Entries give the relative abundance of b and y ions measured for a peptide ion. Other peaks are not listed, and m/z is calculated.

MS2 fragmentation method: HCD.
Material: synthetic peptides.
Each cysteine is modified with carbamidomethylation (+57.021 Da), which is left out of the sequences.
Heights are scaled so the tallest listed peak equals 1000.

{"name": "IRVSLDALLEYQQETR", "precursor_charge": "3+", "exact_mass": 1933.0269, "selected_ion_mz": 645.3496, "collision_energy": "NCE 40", "mz": [175.119, 270.192, 276.167, 342.706, 369.261, 378.224, 405.209, 412.698, 434.766, 456.293, 533.268, 569.377, 661.326, 684.404, 755.441, 824.390, 868.525, 953.432, 981.609, 1066.516, 1110.652], "rel_int": [230, 40, 390, 40, 10, 60, 150, 10, 20, 40, 360, 40, 360, 970, 1000, 630, 760, 550, 110, 210, 160], "ion": ["y1", "b2", "y2", "b6++", "b3", "b7++", "y3", "y6++", "b8++", "b4", "y4", "b5", "y5", "b6", "b7", "y6", "b8", "y7", "b9", "y8", "b10"]}

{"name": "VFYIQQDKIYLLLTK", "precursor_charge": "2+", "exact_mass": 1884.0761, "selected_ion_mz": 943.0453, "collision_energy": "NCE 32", "mz": [147.113, 247.144, 248.160, 361.245, 410.207, 474.329, 511.769, 523.292, 568.311, 587.413, 617.874, 649.843, 651.350, 681.903, 706.385, 738.445, 750.476, 779.409, 819.977, 863.560, 893.511, 894.436, 991.655, 1022.531, 1106.682, 1135.615, 1234.741, 1298.678, 1362.799, 1411.762, 1475.883, 1524.846, 1637.930, 1638.947], "rel_int": [210, 1000, 600, 360, 790, 220, 10, 130, 70, 120, 20, 60, 80, 80, 50, 170, 190, 50, 240, 90, 80, 50, 100, 40, 140, 160, 180, 110, 230, 100, 90, 50, 20, 70], "ion": ["y1", "b2", "y2", "y3", "b3", "y4", "b8++", "b4", "b9++", "y5", "y10++", "b10++", "b5", "y11++", "b11++", "y12++", "y6", "b6", "y13++", "y7", "y14++", "b7", "y8", "b8", "y9", "b9", "y10", "b10", "y11", "b11", "y12", "b12", "b13", "y13"]}

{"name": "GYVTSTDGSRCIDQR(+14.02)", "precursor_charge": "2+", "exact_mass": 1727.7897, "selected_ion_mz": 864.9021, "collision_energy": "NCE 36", "mz": [189.135, 221.092, 317.193, 320.160, 421.208, 432.220, 503.248, 705.335, 1024.469, 1412.611], "rel_int": [80, 130, 1000, 40, 20, 20, 360, 60, 20, 430], "ion": ["y1", "b2", "y2", "b3", "b4", "y3", "y8++", "y5", "b10", "b13"]}

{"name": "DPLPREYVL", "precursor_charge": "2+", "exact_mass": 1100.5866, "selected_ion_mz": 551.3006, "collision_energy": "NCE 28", "mz": [132.102, 213.087, 231.170, 326.171, 354.687, 436.219, 445.261, 485.753, 493.787, 679.377, 708.367, 776.430, 871.431, 889.514, 970.499], "rel_int": [170, 210, 60, 130, 10, 100, 10, 40, 30, 20, 50, 1000, 310, 140, 190], "ion": ["y1", "b2", "y2", "b3", "b6++", "b7++", "y7++", "b8++", "y8++", "y5", "b6", "y6", "b7", "y7", "b8"]}

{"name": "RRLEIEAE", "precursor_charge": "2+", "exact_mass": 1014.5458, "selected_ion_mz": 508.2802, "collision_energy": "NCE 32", "mz": [148.060, 219.098, 278.172, 313.210, 334.714, 348.140, 399.235, 434.754, 555.336, 668.420, 797.463, 868.500], "rel_int": [300, 280, 380, 40, 80, 30, 1000, 300, 30, 30, 80, 30], "ion": ["y1", "y2", "b4++", "b2", "b5++", "y3", "b6++", "b7++", "b4", "b5", "b6", "b7"]}

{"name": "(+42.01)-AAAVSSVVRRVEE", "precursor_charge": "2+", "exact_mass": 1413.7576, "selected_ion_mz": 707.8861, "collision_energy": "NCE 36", "mz": [148.060, 185.092, 256.129, 277.103, 355.198, 442.230, 443.759, 487.275, 520.304, 530.791, 532.273, 569.838, 580.325, 615.844, 634.359, 651.362, 727.398, 787.442, 883.500, 973.543, 1060.575, 1159.643], "rel_int": [30, 620, 1000, 20, 250, 50, 20, 30, 140, 40, 70, 40, 50, 50, 330, 50, 10, 10, 20, 20, 50, 20], "ion": ["y1", "b2", "b3", "y2", "b4", "b5", "y7++", "y8++", "b10++", "y9++", "y4", "b11++", "y10++", "y11++", "b12++", "y12++", "b8", "y6", "b9", "y8", "y9", "y10"]}

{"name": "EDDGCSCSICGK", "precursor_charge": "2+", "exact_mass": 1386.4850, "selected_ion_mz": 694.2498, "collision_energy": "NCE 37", "mz": [147.113, 204.134, 245.077, 360.104, 364.165, 477.249, 564.281, 724.312, 811.344, 971.374, 1028.396, 1143.423, 1258.450], "rel_int": [100, 360, 40, 10, 1000, 170, 260, 190, 390, 60, 90, 50, 10], "ion": ["y1", "y2", "b2", "b3", "y3", "y4", "y5", "y6", "y7", "y8", "y9", "y10", "y11"]}

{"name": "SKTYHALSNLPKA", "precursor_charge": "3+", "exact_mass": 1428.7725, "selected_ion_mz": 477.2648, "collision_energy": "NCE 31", "mz": [216.134, 218.150, 309.156, 315.203, 344.674, 401.216, 428.287, 444.732, 475.775, 480.245, 501.754, 542.330, 557.306, 558.296, 606.822, 607.830, 617.304, 629.362, 671.878, 688.341, 742.446, 801.425, 813.483, 950.542, 1002.500, 1115.584], "rel_int": [300, 230, 590, 1000, 300, 120, 80, 100, 450, 70, 520, 100, 90, 320, 50, 650, 200, 460, 80, 160, 300, 60, 300, 50, 200, 70], "ion": ["b2", "y2", "b5++", "y3", "b6++", "b7++", "y4", "b8++", "y9++", "b4", "b9++", "y5", "y10++", "b10++", "b11++", "y11++", "b5", "y6", "y12++", "b6", "y7", "b7", "y8", "y9", "b9", "b10"]}

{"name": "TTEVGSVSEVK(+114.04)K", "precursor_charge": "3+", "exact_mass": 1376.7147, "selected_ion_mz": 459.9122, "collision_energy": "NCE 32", "mz": [147.113, 203.103, 332.145, 352.701, 389.251, 431.214, 445.751, 488.235, 488.319, 575.267, 617.362, 704.394, 803.462, 890.494, 947.516, 1046.584], "rel_int": [100, 270, 120, 50, 500, 60, 30, 40, 520, 50, 290, 1000, 110, 100, 250, 30], "ion": ["y1", "b2", "b3", "y5++", "y2", "b4", "y7++", "b5", "y3", "b6", "y4", "y5", "y6", "y7", "y8", "y9"]}

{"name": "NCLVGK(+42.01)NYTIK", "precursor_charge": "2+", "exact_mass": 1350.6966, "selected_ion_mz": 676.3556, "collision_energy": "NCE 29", "mz": [147.113, 260.197, 275.081, 361.245, 388.165, 482.777, 487.233, 524.308, 619.334, 638.351, 808.456, 865.478, 964.546, 1077.630], "rel_int": [140, 80, 720, 80, 530, 20, 70, 60, 20, 110, 90, 1000, 730, 290], "ion": ["y1", "y2", "b2", "y3", "b3", "y8++", "b4", "y4", "y10++", "y5", "y6", "y7", "y8", "y9"]}

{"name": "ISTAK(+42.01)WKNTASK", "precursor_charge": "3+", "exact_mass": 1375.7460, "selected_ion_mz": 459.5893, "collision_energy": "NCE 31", "mz": [147.113, 201.123, 234.145, 305.182, 406.230, 502.780, 520.273, 538.298, 572.311, 588.822, 632.338, 648.367, 834.447, 1004.552, 1075.589], "rel_int": [210, 160, 260, 60, 60, 270, 140, 330, 20, 430, 1000, 170, 360, 110, 90], "ion": ["y1", "b2", "y2", "y3", "y4", "y8++", "y5", "y9++", "b10++", "y10++", "y11++", "y6", "y7", "y8", "y9"]}

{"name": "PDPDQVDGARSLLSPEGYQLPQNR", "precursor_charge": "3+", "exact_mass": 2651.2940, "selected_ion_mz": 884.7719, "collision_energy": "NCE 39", "mz": [175.119, 213.087, 257.640, 289.162, 417.220, 425.167, 514.273, 553.225, 627.357, 755.416, 839.408, 879.468, 918.479, 943.498, 975.501, 1001.011, 1050.545, 1104.543, 1114.575, 1172.088, 1201.596, 1220.614, 1288.628, 1401.712, 1601.828], "rel_int": [390, 870, 30, 100, 80, 70, 1000, 40, 340, 200, 40, 40, 100, 490, 510, 110, 80, 170, 160, 40, 360, 140, 180, 70, 40], "ion": ["y1", "b2", "y4++", "y2", "y3", "b4", "y4", "b5", "y5", "y6", "b16++", "y15++", "y7", "y17++", "y8", "y18++", "y19++", "y9", "y20++", "y21++", "y10", "y22++", "y11", "y12", "y14"]}